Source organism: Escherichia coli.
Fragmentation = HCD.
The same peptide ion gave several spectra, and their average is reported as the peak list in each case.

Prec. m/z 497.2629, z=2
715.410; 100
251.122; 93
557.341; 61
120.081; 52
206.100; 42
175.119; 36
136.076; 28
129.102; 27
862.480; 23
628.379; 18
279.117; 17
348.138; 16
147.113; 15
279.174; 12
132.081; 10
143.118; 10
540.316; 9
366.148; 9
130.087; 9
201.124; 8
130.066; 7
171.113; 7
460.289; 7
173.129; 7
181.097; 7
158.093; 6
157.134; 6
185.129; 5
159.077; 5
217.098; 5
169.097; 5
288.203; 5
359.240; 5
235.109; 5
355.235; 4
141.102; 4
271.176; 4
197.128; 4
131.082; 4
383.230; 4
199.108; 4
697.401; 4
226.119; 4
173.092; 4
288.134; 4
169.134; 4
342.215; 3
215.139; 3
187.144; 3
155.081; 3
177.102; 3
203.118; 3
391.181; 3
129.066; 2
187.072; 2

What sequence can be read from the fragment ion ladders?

Precursor m/z = 497.2629, charge = 2+, neutral mass = 992.511 Da.

y ions read from the C-terminal end; the starting point is water plus a proton (19.018):
y1 175.119: +156.101 = R
y2 288.203: +113.084 = L/I
y3 359.240: +71.037 = A
y4 460.289: +101.049 = T
y5 557.341: +97.052 = P
y6 628.379: +71.038 = A
y7 715.410: +87.031 = S
y8 862.480: +147.070 = F
From the last y ion to the whole peptide (MH+): 131.04 = M

b ions, from the N-terminus, starting at a proton (1.007):
b2 279.117: +278.110 = a gap, perhaps D + Y, or F + M
b3 366.148: +87.031 = S

The match is MFSAPTAIR (calculated mass 992.511 Da). The ladders do not distinguish L from I.

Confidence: 99%
Marked peaks:
y1+	175.119
y2+	288.203
y3+	359.240
y4+	460.289
y5+	557.341
y5++	279.174
y6+	628.379
y7+	715.410
y8+	862.480
b2+	279.117
b3+	366.148
y1-NH3+	158.093
y2-NH3+	271.176
y3-NH3+	342.215
y5-NH3+	540.316
y7-H2O+	697.401
b3-H2O+	348.138
a2+	251.122
int. SA-CO	131.082
int. AP-CO	141.102
int. TA-H2O	155.081
int. AI-CO	157.134
int. SA	159.077
int. AP	169.097
int. PT-CO	171.113
int. TA	173.092
int. PT-H2O	181.097
int. AI	185.129
int. PT	199.108
int. FS-H2O	217.098
int. FS	235.109
int. PTAI	383.230
immonium F	120.081